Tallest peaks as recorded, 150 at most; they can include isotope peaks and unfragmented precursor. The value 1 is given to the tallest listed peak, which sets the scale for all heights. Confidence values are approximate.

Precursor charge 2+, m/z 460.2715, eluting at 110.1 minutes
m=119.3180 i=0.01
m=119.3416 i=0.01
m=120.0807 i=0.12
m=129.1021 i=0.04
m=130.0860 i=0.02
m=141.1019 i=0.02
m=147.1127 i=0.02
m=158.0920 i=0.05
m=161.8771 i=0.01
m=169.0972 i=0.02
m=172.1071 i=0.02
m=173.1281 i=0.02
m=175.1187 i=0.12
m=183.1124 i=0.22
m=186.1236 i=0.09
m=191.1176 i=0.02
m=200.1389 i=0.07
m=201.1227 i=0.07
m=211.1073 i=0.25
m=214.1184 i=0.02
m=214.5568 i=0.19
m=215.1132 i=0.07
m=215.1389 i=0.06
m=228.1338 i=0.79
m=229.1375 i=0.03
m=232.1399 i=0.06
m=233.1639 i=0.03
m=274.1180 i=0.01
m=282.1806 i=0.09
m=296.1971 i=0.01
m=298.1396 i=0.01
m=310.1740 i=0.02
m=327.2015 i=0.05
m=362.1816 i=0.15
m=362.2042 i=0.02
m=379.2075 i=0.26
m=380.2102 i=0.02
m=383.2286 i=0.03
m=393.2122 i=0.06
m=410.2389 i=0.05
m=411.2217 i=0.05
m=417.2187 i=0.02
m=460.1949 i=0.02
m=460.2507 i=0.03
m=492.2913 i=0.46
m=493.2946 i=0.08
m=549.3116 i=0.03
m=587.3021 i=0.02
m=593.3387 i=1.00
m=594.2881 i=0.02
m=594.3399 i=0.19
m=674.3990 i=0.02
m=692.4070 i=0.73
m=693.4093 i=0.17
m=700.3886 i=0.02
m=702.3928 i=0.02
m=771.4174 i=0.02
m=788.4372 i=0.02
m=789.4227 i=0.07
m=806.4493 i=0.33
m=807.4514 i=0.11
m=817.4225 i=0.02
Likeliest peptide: LNVTIFGR [secure, 99%]
Modifications: none
Chemical formula: C42H70N12O11
Calculated mass: 918.5287 Da
Precursor mass error: -0.3 ppm
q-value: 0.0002
Stretches of unproven order: none
Labelled peaks: 120.0807 (immonium F), 158.0920 (y1-NH3), 173.1281 (internal-VT-CO), 175.1187 (y1), 183.1124 (internal-VT-H2O), 186.1236 (internal-NV-CO), 200.1389 (a2), 201.1227 (internal-VT), 211.1073 (b2-NH3), 214.1184 (internal-NV), 215.1132 (y2-NH3), 215.1389 (internal-TI), 228.1338 (b2), 229.1375 (b2 13C), 232.1399 (y2), 310.1740 (b3-NH3), 327.2015 (b3), 362.1816 (y3-NH3), 362.2042 (internal-TIF), 379.2075 (y3), 380.2102 (y3 13C), 410.2389 (b4-H2O), 411.2217 (b4-NH3), 492.2913 (y4), 493.2946 (y4 13C), 593.3387 (y5), 594.3399 (y5 13C), 674.3990 (y6-H2O), 692.4070 (y6), 693.4093 (y6 13C), 788.4372 (y7-H2O), 789.4227 (y7-NH3), 806.4493 (y7), 807.4514 (y7 13C)

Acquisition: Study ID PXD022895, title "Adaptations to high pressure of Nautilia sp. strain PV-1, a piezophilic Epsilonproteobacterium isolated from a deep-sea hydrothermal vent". Organism(s): Nautilia sp. PV-1. The study examines how hydrostatic pressure affects protein expression in a piezophilic, thermophilic, chemolithoautotrophic deep-sea vent bacterium. Cells were grown in a high-pressure continuous culture at high pressure (20 MPa) and low pressure, and in low-pressure batch culture, and compared by label-free spectral-counting proteomics with two biological and two technical replicates. Sample conditions: strain: PV-1; material: cells; genome: NZ_CP026530. Proteins were cut into peptides with trypsin. The data come from Q Exactive HF.